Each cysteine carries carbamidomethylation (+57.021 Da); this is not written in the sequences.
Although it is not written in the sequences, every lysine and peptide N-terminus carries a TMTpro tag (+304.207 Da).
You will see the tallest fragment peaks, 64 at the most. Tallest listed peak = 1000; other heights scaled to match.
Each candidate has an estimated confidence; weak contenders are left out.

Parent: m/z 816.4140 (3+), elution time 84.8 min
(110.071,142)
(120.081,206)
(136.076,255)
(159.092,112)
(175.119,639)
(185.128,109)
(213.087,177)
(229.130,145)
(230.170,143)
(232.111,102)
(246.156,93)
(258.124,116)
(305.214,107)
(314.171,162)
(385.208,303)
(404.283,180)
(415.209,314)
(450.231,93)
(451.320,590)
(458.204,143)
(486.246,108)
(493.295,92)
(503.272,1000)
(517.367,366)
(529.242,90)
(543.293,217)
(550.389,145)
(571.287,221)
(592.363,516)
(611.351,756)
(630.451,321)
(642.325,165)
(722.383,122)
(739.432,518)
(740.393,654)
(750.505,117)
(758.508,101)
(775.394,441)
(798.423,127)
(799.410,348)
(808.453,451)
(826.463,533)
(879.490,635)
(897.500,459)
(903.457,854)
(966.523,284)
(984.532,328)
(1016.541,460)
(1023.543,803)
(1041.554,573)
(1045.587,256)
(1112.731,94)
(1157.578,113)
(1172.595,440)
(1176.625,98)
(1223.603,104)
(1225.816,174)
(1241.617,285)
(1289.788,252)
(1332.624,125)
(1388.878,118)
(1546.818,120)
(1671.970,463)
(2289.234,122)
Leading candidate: STVFSASGMCVLYECK, 0.99
Chemical formula: C94[13C]14H173N21[15N]4O32S3 | Precursor mass error: +0.4 ppm | Matched intensity: 52% | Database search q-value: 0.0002 | Precursor neutral mass: 2446.220 Da | Order taken from the database: S1-T2
Assignments: imm. F (120.081), imm. Y (136.076), cleaved tag (305.214), y1 (451.320), b2 (493.295), b3 (592.363), y2 (611.351), y3-18 (722.383), b4 (739.432), y3 (740.393), b5-18 (808.453), b5 (826.463), b6-18 (879.490), b6 (897.500), y4 (903.457), b7-18 (966.523), b7 (984.532), y5 (1016.541), b8-18 (1023.543), b8 (1041.554), b9 (1172.595), b10 (1332.624)

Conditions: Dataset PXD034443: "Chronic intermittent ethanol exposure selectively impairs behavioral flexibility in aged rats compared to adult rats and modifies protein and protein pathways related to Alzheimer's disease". The sample material stems from Rattus norvegicus. Experimental condition: material: hippocampus; time: young adult (8 weeks old at start); tmt mix: ethanol gavage and water gavage rats; fraction: 11. For digestion, trypsin was used. Instrument | Q Exactive HF.